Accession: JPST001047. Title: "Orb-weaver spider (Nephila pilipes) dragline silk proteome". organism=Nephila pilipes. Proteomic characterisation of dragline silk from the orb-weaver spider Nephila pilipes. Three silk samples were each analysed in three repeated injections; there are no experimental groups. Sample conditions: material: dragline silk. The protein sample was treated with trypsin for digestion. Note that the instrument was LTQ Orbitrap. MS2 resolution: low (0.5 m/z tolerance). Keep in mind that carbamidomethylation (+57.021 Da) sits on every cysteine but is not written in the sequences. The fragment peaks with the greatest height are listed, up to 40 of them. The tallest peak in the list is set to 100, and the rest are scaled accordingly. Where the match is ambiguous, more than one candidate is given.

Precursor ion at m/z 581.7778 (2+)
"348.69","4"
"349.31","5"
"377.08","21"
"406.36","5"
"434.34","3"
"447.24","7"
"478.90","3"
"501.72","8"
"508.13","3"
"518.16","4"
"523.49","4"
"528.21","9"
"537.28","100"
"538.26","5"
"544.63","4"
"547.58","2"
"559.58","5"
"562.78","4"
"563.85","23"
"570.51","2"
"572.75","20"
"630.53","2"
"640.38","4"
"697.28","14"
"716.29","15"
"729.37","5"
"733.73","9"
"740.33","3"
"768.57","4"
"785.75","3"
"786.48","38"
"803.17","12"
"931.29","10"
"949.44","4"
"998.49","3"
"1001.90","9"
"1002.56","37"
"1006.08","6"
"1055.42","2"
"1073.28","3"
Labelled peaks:
349.31	a4+
377.08	b4+
434.34	b5+
447.24	y6+
518.16	y7+
572.75	precursor-H2O++
716.29	b9+
729.37	y10+
786.48	y11+
803.17	b10+
931.29	b12+
949.44	y12+
1002.56	b13+
1055.42	b14-H2O+
1073.28	b14+
Peptide call: GVGYGPGGASGAAAA
Confidence in the match: very high, 99%
Mods: none
Backbone bonds with an ion: 9 of 14
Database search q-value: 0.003
Protein match: Major ampullate spidroin 3B variant 1 (MaSp3B1, A0A8X6QY90)
Species: Nephila pilipes
Residues the ladder does not order: G1-G3, P6-G8, G11-A12